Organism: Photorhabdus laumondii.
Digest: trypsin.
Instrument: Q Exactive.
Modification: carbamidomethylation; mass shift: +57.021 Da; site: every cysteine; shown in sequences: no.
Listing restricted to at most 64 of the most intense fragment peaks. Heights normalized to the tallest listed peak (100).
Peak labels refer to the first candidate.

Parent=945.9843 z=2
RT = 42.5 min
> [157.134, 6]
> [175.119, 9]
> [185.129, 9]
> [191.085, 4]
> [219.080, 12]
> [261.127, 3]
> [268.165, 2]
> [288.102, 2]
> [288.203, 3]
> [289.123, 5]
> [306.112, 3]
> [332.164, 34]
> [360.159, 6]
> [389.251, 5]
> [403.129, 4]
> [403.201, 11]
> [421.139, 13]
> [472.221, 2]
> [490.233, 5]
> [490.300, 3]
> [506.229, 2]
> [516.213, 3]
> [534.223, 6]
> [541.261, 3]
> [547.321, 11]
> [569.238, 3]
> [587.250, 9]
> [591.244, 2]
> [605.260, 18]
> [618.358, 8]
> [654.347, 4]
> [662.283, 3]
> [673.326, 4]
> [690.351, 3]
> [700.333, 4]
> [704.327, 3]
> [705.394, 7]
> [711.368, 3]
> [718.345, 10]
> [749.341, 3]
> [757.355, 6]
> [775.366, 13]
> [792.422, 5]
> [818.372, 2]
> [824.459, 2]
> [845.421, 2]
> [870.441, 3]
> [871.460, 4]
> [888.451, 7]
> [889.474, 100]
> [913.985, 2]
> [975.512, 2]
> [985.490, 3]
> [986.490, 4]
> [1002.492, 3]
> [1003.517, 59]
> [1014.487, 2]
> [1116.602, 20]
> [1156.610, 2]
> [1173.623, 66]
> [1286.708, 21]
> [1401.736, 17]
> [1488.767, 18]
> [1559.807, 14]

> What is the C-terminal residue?
Arginine, i.e. R.

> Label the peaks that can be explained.
157.134 → a2
175.119 → y1
185.129 → b2
191.085 → internal-M(+15.99)A-CO
219.080 → internal-M(+15.99)A
261.127 → internal-IM(+15.99)
268.165 → b3-CH4SO
288.102 → internal-M(+15.99)AS-H2O
288.203 → y2
306.112 → internal-M(+15.99)AS
332.164 → b3
389.251 → y3
403.201 → b4
421.139 → internal-M(+15.99)ASD
472.221 → b5-H2O
490.233 → b5
490.300 → y4
541.261 → b6-CH4SO
547.321 → y5
587.250 → b6-H2O
605.260 → b6
618.358 → y6
654.347 → b7-CH4SO
690.351 → a7
700.333 → b7-H2O
705.394 → y7
711.368 → b8-CH4SO
718.345 → b7
757.355 → b8-H2O
775.366 → b8
792.422 → y8
824.459 → b9-CH4SO
870.441 → b9-H2O
871.460 → y9-H2O
888.451 → b9
889.474 → y9
913.985 → p-CH4SO^2
986.490 → y10-NH3
1002.492 → b10
1003.517 → y10
1116.602 → y11
1173.623 → y12
1286.708 → y13
1401.736 → y14
1488.767 → y15
1559.807 → y16

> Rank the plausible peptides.
AIM(+15.99)ASDLGLNPSSAGTTIR
Posterior probability: 99%
Other contenders: none in contention

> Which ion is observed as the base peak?
m/z: 889.474 | Ion: y9 | Description: the last 9 residues (PSSAGTTIR), charge 1+

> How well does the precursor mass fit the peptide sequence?
Error in ppm: +1.3 (calculated m/z 945.9831).

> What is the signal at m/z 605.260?
The annotation at m/z 605.260 is b6, which stands for the first 6 residues (AIMASD), charge 1+.

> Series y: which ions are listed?
y1, y2, y3, y4, y5, y6, y7, y8, y9, y10, y11, y12, y13, y14, y15 and y16.